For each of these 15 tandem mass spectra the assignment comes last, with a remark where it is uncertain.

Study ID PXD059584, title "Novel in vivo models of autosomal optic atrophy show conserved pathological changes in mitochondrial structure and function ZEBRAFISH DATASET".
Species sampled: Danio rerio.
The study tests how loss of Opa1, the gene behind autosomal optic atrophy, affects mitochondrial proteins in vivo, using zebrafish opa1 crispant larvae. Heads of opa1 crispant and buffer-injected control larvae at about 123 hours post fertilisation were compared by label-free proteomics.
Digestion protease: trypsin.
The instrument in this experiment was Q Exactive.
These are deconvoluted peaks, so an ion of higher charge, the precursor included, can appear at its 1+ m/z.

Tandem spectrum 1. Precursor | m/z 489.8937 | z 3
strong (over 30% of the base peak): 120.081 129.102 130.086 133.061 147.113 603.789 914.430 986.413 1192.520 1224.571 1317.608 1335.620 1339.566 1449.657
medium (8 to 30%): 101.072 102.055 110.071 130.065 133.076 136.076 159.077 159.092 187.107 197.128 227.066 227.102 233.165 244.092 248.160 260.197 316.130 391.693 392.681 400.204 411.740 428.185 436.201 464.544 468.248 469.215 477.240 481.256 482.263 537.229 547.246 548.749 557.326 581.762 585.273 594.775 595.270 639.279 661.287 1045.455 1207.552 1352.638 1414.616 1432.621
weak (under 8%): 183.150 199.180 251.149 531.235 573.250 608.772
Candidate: DQLISLYDSFTK with a calcium ion in place of two protons (+37.947 Da) (unlocalised)
P(correct): 40%
Observed mass: 1466.659 Da
Ions assigned:
147.113,y1 +K
248.160,y2 +T
482.263,y4 +SF
1224.571,y10
1352.638,y11 +Q
244.092,b2 +DQ
986.413,b8
129.102,y1-H2O
130.086,y1-NH3
547.246,y9-H2O²⁺
1207.552,y10-NH3
603.789,y10-H2O²⁺
1335.620,y11-NH3
227.066,b2-NH3
101.072,Imm-Q
120.081,Imm-F
136.076,Imm-Y

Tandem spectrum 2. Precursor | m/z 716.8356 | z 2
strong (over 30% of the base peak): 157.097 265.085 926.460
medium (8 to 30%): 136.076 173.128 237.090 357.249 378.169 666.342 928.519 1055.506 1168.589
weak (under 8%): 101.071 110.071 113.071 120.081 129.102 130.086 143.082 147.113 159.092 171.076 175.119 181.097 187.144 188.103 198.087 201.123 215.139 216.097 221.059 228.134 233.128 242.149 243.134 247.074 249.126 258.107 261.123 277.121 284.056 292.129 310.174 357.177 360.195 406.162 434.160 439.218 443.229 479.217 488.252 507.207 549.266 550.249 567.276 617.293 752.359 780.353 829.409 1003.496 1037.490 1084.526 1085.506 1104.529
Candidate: TM(+31.99)LEPYVQEYK
P(correct): 85%
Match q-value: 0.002
Species: Danio rerio
Observed mass: 1431.657 Da
Ions assigned:
147.113,y1 +K
310.174,y2 +Y
439.218,y3 +E
567.276,y4 +Q
666.342,y5 +V
829.409,y6 +Y
926.460,y7 +P
1055.506,y8 +E
1168.589,y9 +L
265.085,b2 +TM(+31.99)
378.169,b3 +L
507.207,b4 +E
129.102,y1-H2O
130.086,y1-NH3
549.266,y4-H2O
550.249,y4-NH3
1037.490,y8-H2O
247.074,b2-H2O
237.090,a2
479.217,a4
215.139,int LE-CO
228.134,int VQ
233.128,int PY-CO
243.134,int LE
249.126,int M(+31.99)L-CO
258.107,int QE
261.123,int PY
277.121,int M(+31.99)L
357.177,int VQE
406.162,int M(+31.99)LE
488.252,int PYVQ
617.293,int PYVQE
780.353,int PYVQEY
101.071,Imm-Q
136.076,Imm-Y

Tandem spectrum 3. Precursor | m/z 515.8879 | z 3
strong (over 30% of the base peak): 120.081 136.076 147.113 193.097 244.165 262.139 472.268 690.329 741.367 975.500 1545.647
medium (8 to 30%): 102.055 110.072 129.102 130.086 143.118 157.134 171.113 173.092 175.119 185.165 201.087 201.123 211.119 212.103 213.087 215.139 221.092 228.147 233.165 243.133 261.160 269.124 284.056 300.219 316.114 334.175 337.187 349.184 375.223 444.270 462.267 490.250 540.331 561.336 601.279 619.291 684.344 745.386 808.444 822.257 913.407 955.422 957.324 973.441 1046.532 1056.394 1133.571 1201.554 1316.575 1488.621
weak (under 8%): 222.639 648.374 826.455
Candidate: GGDDLDPNYVLSSR with a calcium ion in place of two protons (+37.947 Da); the site is not settled
P(correct): 75%
Observed mass: 1544.642 Da
Ions assigned:
175.119,y1 +R
349.184,y3 +SS
462.267,y4 +L
561.336,y5 +V
1201.554,y10
601.279,y10²⁺
1316.575,y11 +D
1488.621,y13 +GD
822.257,b8
1545.647,precursor
136.076,Imm-Y

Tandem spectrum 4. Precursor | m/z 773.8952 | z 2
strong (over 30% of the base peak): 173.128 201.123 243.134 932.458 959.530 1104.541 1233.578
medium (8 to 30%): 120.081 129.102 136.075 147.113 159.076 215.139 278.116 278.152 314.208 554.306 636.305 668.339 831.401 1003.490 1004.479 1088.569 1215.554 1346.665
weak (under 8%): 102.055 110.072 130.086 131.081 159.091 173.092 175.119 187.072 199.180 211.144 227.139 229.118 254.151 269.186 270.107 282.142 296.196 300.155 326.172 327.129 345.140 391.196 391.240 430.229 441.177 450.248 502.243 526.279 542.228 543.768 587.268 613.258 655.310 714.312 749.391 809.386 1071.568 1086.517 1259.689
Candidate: SAEGLEPLLGEQFR as its M+1 isotope
P(correct): 90%
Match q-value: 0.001
Species: Danio rerio
Observed mass: 1545.776 Da (M+1 peak)
Ions assigned:
175.119,y1 +R
450.248,y3 +QF
636.305,y5 +GE
749.391,y6 +L
959.530,y8 +PL
1088.569,y9 +E
159.076,b2 +SA
345.140,b4 +EG
587.268,b6 +LE
270.107,b3-H2O
327.129,b4-H2O
131.081,a2
282.142,int EGL-H2O
300.155,int EGL
102.055,Imm-E
120.081,Imm-F
Looks chimeric with: SLIETATYNYIMK, charge 2, m/z 773.89; its peaks: y1 147.113, b2 201.123, y2 278.152, b3 314.208, y3 391.240, y5 668.339, y6 831.401, y7 932.458, y8 1003.490, y9 1104.541, y10 1233.578, y11 1346.665

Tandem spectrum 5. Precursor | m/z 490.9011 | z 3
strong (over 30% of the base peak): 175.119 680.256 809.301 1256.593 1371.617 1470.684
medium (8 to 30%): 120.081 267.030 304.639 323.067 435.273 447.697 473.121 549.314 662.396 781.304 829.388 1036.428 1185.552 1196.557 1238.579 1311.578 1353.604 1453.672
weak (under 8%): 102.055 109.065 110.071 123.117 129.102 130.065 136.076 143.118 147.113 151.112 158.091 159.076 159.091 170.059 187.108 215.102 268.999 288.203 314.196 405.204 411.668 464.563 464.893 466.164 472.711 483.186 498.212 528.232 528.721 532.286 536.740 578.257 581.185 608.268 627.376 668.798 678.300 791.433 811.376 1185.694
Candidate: VDALQDEINFLR and a calcium ion in place of two protons (+37.947 Da), position not fixed by the fragments
P(correct): 90%
Species: Danio rerio
Observed mass: 1469.681 Da
Ions assigned:
175.119,y1 +R
288.203,y2 +L
435.273,y3 +F
549.314,y4 +N
662.396,y5 +I
791.433,y6 +E
472.711,y7²⁺ +D(+37.95)
536.740,y8²⁺ +Q
1185.552,y9 +L
1256.593,y10 +A
1371.617,y11 +D
215.102,b2 +VD
680.256,b6
809.301,b7 +E
1036.428,b9 +IN
158.091,y1-NH3
532.286,y4-NH3
528.232,y8-NH3²⁺
1238.579,y10-H2O
1353.604,y11-H2O
187.108,a2
781.304,a7
1470.684,precursor
466.164,int ALQD(+37.95)
102.055,Imm-E
120.081,Imm-F

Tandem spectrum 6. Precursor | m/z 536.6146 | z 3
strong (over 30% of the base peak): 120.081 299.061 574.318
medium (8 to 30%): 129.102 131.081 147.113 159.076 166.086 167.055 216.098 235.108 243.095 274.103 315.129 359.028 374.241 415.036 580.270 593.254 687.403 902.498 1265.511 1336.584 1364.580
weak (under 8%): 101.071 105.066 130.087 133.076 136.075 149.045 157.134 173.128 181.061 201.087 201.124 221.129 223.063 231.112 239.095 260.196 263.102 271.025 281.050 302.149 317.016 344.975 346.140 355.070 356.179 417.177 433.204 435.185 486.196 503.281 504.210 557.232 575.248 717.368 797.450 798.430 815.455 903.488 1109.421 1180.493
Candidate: SADFTAISQIAENLK
P(correct): 99%
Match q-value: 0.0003
Species: Danio rerio
Observed mass: 1606.822 Da
Specificity: one end was not made by the enzyme
Ions assigned:
147.113,y1 +K
260.196,y2 +L
374.241,y3 +N
503.281,y4 +E
574.318,y5 +A
687.403,y6 +I
815.455,y7 +Q
902.498,y8 +S
159.076,b2 +SA
274.103,b3 +D
593.254,b6 +FTA
129.102,y1-H2O
130.087,y1-NH3
797.450,y7-H2O
798.430,y7-NH3
504.210,b5-H2O
575.248,b6-H2O
131.081,a2
315.129,int AEN
435.185,int ADFT
101.071,Imm-Q
120.081,Imm-F

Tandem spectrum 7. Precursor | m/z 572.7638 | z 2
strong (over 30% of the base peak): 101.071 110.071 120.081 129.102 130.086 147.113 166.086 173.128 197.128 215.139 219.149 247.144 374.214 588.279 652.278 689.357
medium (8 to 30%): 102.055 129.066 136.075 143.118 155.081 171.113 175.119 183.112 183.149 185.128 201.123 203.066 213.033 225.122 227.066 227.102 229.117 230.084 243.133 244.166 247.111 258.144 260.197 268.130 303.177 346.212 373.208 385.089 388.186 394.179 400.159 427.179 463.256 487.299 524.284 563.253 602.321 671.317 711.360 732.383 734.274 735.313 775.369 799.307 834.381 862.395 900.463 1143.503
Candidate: VFVM(+15.99)PGGMM(+31.99)K
P(correct): 20%
Next best: VFVM(+15.99)PGGM(+31.99)MK, probability 20%
Observed mass: 1143.513 Da
Ions assigned for the first candidate:
147.113,y1 +K
652.278,y6
799.307,y7 +M(+15.99)
400.159,y7²⁺
247.144,b2 +VF
346.212,b3 +V
129.102,y1-H2O
130.086,y1-NH3
735.313,y7-CH4SO
834.381,y8-CH4SO
219.149,a2
394.179,int FVM(+15.99)
120.081,Imm-F

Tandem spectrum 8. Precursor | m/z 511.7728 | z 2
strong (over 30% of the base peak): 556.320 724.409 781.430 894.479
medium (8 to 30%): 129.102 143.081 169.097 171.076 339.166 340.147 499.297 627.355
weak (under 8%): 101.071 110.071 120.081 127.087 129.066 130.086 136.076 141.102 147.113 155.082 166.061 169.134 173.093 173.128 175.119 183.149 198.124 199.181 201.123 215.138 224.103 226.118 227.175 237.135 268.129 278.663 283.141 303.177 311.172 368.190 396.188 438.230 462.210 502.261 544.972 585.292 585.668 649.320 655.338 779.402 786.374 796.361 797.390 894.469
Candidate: GAP(+15.99)GPAGPVGAR
P(correct): 75%
Observed mass: 1021.531 Da
Ions assigned:
175.119,y1 +R
303.177,y3 +GA
499.297,y5 +PV
556.320,y6 +G
278.663,y6²⁺
627.355,y7 +A
724.409,y8 +P
781.430,y9 +G
894.479,y10 +P(+15.99)
129.066,b2 +GA
396.188,b5 +P(+15.99)GP
224.103,b3-H2O
101.071,a2
368.190,a5
127.087,int GP-CO
141.102,int PA-CO
143.081,int P(+15.99)G-CO
155.082,int GP
169.097,int PA
171.076,int P(+15.99)G
226.118,int GPA
268.129,int P(+15.99)GP
283.141,int GPAG
311.172,int GPVG
339.166,int AP(+15.99)GP

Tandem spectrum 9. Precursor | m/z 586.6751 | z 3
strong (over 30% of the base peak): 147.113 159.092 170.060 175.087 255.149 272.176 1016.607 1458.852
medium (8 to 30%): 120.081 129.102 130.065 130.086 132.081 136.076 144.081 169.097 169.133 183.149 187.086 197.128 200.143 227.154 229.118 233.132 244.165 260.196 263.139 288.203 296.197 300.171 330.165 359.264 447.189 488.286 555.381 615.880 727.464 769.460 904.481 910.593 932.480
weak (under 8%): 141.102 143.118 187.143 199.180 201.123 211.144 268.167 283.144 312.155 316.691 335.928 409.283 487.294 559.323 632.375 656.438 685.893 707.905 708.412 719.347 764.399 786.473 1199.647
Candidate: WLLDTLPAVATPVVLK + a sodium ion in place of a proton (+21.982 Da) (site open)
P(correct): 90%
Species: Danio rerio
Observed mass: 1757.003 Da
Ions assigned:
147.113,y1 +K
260.196,y2 +L
359.264,y3 +V
555.381,y5 +PV
656.438,y6 +T
727.464,y7 +A
1458.852,y14
786.473,y15²⁺ +L
300.171,b2 +WL
764.399,b6
932.480,b8 +PA
129.102,y1-H2O
130.086,y1-NH3
272.176,a2
268.167,int PAV
296.197,int PVV
409.283,int PVVL
159.092,Imm-W

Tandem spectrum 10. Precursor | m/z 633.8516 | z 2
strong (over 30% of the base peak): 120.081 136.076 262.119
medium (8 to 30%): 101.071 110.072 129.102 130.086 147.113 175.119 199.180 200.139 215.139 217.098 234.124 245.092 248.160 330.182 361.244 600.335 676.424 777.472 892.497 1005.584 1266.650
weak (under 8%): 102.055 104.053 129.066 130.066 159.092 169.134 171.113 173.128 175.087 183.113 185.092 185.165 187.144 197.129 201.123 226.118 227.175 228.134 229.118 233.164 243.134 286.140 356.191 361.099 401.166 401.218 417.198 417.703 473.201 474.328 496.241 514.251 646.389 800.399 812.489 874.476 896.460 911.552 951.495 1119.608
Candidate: FNLDTTTILTK
P(correct): 99%
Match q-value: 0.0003
Species: Danio rerio
Observed mass: 1265.689 Da
Specificity: one end was not made by the enzyme
Ions assigned:
147.113,y1 +K
248.160,y2 +T
361.244,y3 +L
474.328,y4 +I
676.424,y6 +TT
777.472,y7 +T
892.497,y8 +D
1005.584,y9 +L
262.119,b2 +FN
129.102,y1-H2O
130.086,y1-NH3
245.092,b2-NH3
473.201,b4-NH3
234.124,a2
187.144,int TI-CO
197.129,int TI-H2O
199.180,int IL-CO
200.139,int NL-CO
201.123,int LD-CO
215.139,int TI
227.175,int IL
228.134,int NL
229.118,int LD
120.081,Imm-F

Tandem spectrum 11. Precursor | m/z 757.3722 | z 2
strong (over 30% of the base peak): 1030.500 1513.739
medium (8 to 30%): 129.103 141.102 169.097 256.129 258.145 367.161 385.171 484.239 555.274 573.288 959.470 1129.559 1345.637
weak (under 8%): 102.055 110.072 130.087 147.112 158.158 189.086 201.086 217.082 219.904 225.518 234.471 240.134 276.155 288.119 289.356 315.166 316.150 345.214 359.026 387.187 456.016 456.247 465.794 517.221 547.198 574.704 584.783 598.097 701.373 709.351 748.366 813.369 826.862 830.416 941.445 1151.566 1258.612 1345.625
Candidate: PASEVAEEKPAEEK
P(correct): 99%
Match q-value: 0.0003
Species: Danio rerio
Observed mass: 1512.730 Da
Ions assigned:
147.112,y1 +K
276.155,y2 +E
573.288,y5 +PAE
701.373,y6 +K
830.416,y7 +E
959.470,y8 +E
1030.500,y9 +A
1129.559,y10 +V
1258.612,y11 +E
1345.637,y12 +S
169.097,b2 +PA
256.129,b3 +S
385.171,b4 +E
484.239,b5 +V
555.274,b6 +A
813.369,b8 +EE
941.445,b9 +K
129.103,y1-H2O
130.087,y1-NH3
258.145,y2-H2O
387.187,y3-H2O
367.161,b4-H2O
141.102,a2
456.247,a5
748.366,precursor-H2O²⁺
1513.739,precursor
189.086,int SE-CO
201.086,int AE
217.082,int SE
288.119,int ASE
316.150,int SEV
102.055,Imm-E

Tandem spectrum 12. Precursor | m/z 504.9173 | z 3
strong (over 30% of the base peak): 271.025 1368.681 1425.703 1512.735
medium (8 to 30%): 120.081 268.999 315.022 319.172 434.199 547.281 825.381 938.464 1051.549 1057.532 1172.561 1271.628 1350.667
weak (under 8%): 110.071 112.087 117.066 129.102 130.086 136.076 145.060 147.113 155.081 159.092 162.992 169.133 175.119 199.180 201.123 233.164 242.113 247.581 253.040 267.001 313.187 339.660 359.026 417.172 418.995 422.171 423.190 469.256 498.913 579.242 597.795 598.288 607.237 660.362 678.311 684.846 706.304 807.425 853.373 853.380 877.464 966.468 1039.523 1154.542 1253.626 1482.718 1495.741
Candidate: SGPVDLVFIIDGSR with a calcium ion in place of two protons (+37.947 Da); the site is not settled
P(correct): 90%
Species: Danio rerio
Observed mass: 1511.730 Da
Ions assigned:
175.119,y1 +R
319.172,y3 +GS
434.199,y4 +D
547.281,y5 +I
660.362,y6 +I
807.425,y7 +F
1172.561,y10 +D(+37.95)LV
1271.628,y11 +V
1368.681,y12 +P
684.846,y12²⁺
1425.703,y13 +G
145.060,b2 +SG
242.113,b3 +P
607.237,b6 +VD(+37.95)L
706.304,b7 +V
853.380,b8 +F
966.468,b9 +I
417.172,y4-NH3
1154.542,y10-H2O
1253.626,y11-H2O
1350.667,y12-H2O
117.066,a2
579.242,a6
678.311,a7
825.381,a8
938.464,a9
498.913,precursor-H2O³⁺
1512.735,precursor
155.081,int GP
112.087,Imm-R-NH3
120.081,Imm-F

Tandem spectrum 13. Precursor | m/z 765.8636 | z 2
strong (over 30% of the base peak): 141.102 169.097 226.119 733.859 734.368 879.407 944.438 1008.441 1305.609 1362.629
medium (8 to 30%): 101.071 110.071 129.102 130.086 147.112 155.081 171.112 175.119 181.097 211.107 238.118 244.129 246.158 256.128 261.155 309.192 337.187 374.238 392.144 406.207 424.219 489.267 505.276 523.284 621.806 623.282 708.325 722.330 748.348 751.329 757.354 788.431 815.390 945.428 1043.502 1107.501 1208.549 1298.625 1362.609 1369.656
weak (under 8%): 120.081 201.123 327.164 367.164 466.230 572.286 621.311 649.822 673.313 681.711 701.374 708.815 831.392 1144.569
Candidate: PAGPTVEQQTEM(+15.99)AR
P(correct): 99%
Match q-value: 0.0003
Species: Danio rerio
Observed mass: 1529.713 Da
Ions assigned:
175.119,y1 +R
246.158,y2 +A
623.282,y5 +TEM(+15.99)
751.329,y6 +Q
879.407,y7 +Q
1008.441,y8 +E
1107.501,y9 +V
1208.549,y10 +T
1305.609,y11 +P
1362.629,y12 +G
169.097,b2 +PA
226.119,b3 +G
424.219,b5 +PT
523.284,b6 +V
944.438,y8-CH4SO
1298.625,y12-CH4SO
673.313,y12-NH3²⁺
708.325,y13-H2O²⁺
708.815,y13-NH3²⁺
406.207,b5-H2O
505.276,b6-H2O
141.102,a2
757.354,precursor-NH3²⁺
155.081,int GP
201.123,int TV
238.118,int GPT-H2O
256.128,int GPT
327.164,int AGPT
101.071,Imm-Q

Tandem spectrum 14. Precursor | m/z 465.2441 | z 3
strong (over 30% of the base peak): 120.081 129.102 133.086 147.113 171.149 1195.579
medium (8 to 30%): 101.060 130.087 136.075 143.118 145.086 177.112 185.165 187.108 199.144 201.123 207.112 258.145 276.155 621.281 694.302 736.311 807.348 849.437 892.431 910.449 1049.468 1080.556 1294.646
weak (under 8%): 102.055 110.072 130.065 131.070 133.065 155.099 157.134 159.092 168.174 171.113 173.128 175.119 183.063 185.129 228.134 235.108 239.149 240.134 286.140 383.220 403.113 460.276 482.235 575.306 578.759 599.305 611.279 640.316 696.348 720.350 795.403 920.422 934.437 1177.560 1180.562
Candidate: VVDGLDVVDAIEK plus a sodium ion in place of a proton (+21.982 Da), site not determined
P(correct): 90%
Species: Danio rerio
Observed mass: 1392.710 Da
Ions assigned:
147.113,y1 +K
276.155,y2 +E
460.276,y4 +AI
575.306,y5 +D
910.449,y8 +D(+21.98)VV
1080.556,y10 +GL
1195.579,y11 +D
1294.646,y12 +V
199.144,b2 +VV
621.281,b6
720.350,b7 +V
129.102,y1-H2O
130.087,y1-NH3
258.145,y2-H2O
892.431,y8-H2O
1177.560,y11-H2O
171.149,a2
286.140,int DGL
102.055,Imm-E

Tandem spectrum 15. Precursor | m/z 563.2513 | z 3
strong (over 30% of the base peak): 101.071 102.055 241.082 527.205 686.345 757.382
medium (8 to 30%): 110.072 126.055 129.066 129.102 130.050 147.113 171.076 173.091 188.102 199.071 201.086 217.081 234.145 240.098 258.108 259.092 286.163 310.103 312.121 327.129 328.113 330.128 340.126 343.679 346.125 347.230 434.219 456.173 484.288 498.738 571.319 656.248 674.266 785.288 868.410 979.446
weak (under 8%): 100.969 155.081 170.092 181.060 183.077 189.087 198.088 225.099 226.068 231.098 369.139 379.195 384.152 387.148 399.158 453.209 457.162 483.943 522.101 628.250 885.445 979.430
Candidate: QSEEAEEQAN(+0.98)SHLSK
P(correct): 99%
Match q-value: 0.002
Observed mass: 1686.732 Da
Ions assigned:
147.113,y1 +K
234.145,y2 +S
347.230,y3 +L
484.288,y4 +H
571.319,y5 +S
286.163,y5²⁺
686.345,y6 +N(+0.98)
343.679,y6²⁺
757.382,y7 +A
379.195,y7²⁺
885.445,y8 +Q
674.266,b6
129.102,y1-H2O
868.410,y8-NH3
434.219,y8-H2O²⁺
498.738,y9-H2O²⁺
198.088,b2-H2O
199.071,b2-NH3
327.129,b3-H2O
328.113,b3-NH3
456.173,b4-H2O
457.162,b4-NH3
527.205,b5-H2O
656.248,b6-H2O
785.288,b7-H2O
101.071,a1
188.102,a2
173.091,int EA-CO
183.077,int EA-H2O
189.087,int SE-CO
201.086,int EA
217.081,int SE
225.099,int SH
231.098,int EE-CO
240.098,int EQ-H2O
241.082,int EE-H2O
258.108,int EQ
259.092,int EE
312.121,int EEA-H2O
330.128,int EEA
340.126,int N(+0.98)SH
346.125,int SEE
369.139,int EEQ-H2O
387.148,int EEQ
453.209,int N(+0.98)SHL
102.055,Imm-E
110.072,Imm-H